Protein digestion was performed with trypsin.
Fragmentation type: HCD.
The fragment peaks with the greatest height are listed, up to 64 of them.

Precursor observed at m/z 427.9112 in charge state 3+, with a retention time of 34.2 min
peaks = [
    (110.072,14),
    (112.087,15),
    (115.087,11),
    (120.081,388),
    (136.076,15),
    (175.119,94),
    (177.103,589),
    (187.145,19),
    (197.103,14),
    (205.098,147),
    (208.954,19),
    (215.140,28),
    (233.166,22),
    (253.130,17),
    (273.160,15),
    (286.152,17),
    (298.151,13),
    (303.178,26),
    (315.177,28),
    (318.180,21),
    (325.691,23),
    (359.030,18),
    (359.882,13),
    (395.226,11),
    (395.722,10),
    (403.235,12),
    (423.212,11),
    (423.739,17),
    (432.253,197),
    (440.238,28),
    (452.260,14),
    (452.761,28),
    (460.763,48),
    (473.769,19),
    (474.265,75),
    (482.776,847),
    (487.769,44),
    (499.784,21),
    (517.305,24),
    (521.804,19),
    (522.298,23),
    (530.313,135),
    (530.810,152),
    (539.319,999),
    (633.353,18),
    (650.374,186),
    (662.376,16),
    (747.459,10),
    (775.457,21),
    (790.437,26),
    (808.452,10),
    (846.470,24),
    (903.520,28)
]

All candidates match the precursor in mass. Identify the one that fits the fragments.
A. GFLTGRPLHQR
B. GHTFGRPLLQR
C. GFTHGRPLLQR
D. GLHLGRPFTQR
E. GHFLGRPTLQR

A
b and y ions with a match: 10 for A, 2 for B, 4 for C, 2 for D and 3 for E.

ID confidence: 0.99
Matched peaks: [(175.119, "y1"), (303.178, "y2"), (440.238, "y3"), (650.374, "y5"), (325.691, "y5++"), (432.253, "y7++"), (482.776, "y8++"), (539.319, "y9++"), (359.882, "y9+++"), (205.098, "b2"), (318.180, "b3"), (286.152, "y2-NH3"), (423.212, "y3-NH3"), (633.353, "y5-NH3"), (395.226, "y6-NH3++"), (846.470, "y7-NH3"), (423.739, "y7-NH3++"), (473.769, "y8-H2O++"), (474.265, "y8-NH3++"), (530.313, "y9-H2O++"), (530.810, "y9-NH3++"), (177.103, "a2"), (187.145, "internal LT-CO"), (215.140, "internal LT"), (315.177, "internal TGR"), (110.072, "Imm-H"), (112.087, "Imm-R-NH3"), (120.081, "Imm-F")]